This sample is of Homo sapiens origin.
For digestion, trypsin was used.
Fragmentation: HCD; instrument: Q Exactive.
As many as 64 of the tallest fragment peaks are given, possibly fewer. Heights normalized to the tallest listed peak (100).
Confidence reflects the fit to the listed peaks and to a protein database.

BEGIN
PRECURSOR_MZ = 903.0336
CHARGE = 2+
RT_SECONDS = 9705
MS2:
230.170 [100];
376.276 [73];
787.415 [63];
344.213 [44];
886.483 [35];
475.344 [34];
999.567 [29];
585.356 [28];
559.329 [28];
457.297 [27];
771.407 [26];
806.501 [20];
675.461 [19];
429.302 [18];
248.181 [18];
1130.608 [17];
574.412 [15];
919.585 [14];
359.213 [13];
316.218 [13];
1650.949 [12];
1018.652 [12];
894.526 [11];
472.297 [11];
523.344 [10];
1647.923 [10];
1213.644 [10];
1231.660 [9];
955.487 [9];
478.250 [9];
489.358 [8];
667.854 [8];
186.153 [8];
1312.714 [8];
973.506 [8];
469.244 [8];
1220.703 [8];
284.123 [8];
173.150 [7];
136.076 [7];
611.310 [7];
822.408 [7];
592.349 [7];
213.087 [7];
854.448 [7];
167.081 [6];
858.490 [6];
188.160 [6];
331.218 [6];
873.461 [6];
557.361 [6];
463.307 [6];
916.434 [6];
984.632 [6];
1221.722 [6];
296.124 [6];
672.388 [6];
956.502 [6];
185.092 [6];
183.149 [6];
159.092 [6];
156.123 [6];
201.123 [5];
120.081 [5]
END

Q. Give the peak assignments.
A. 376.276 = y1 +K[+229.1629], 475.344 = y2 +V, 574.412 = y3 +V, 675.461 = y4 +T, 806.501 = y5 +M, 919.585 = y6 +L, 1018.652 = y7 +V, 1220.703 = y9 +SD, 344.213 = b1 +[+229.1629]-N, 457.297 = b2 +L, 585.356 = b3 +Q, 672.388 = b4 +S, 787.415 = b5 +D, 886.483 = b6 +V, 999.567 = b7 +L, 1130.608 = b8 +M, 1231.660 = b9 +T, 1213.644 = b9-H2O, 1312.714 = b10-H2O, 316.218 = a1, 429.302 = a2, 557.361 = a3, 858.490 = a6, 894.526 = parent-NH3 2+, 201.123 = int(TV), 230.170 = whole tag

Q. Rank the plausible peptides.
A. [+229.1629]-NLQSDVLMTVVK[+229.1629] (prob. 99%)

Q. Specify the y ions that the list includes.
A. y1, y2, y3, y4, y5, y6, y7 and y9.

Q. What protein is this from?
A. ATP-dependent DNA/RNA helicase DHX36 (DHX36, Q9H2U1), residues 340 to 351.